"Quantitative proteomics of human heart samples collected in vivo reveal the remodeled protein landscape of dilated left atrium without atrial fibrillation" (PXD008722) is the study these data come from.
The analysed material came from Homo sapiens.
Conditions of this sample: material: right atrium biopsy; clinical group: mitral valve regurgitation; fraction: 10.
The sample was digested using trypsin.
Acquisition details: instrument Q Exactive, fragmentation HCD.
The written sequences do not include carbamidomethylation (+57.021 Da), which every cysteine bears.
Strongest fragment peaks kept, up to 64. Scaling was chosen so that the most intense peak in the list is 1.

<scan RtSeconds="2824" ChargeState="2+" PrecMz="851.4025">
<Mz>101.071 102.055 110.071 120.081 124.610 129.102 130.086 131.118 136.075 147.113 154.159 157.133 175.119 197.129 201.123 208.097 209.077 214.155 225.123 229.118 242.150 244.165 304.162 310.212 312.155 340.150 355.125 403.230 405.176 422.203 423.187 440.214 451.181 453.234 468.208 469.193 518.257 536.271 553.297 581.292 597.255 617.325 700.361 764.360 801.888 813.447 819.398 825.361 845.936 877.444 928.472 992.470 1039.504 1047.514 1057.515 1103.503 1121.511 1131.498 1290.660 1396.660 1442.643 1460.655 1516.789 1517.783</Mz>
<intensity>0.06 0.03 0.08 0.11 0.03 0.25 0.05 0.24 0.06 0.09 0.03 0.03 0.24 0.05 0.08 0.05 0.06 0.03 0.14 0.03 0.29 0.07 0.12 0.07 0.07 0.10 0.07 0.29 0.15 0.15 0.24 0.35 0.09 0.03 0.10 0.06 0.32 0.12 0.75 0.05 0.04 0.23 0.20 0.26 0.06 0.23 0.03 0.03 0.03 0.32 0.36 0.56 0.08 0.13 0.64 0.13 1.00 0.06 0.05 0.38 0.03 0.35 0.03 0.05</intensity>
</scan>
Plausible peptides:
1) LQN(-17.03)EIEDLM(+15.99)VDVER (75%)
Observed mass: 1700.790 Da
Annotation:
101.071  immonium Q
102.055  immonium E
175.119  y1
201.123  internal-DL-CO
214.155  a2
225.123  b2-NH3
229.118  internal-DL
242.150  b2
304.162  y2
340.150  internal-N(-17.03)EI
355.125  internal-QN(-17.03)E
403.230  y3
440.214  a4
451.181  b4-NH3
468.208  b4
469.193  internal-N(-17.03)EIE
518.257  y4
553.297  a5
581.292  b5
617.325  y5
700.361  y6-CH4SO
764.360  y6
813.447  y7-CH4SO
819.398  parent-CH4SO^2+
825.361  b7
877.444  y7
928.472  y8-CH4SO
992.470  y8
1057.515  y9-CH4SO
1103.503  y9-H2O
1121.511  y9
1396.660  y12-CH4SO
1442.643  y12-H2O
1460.655  y12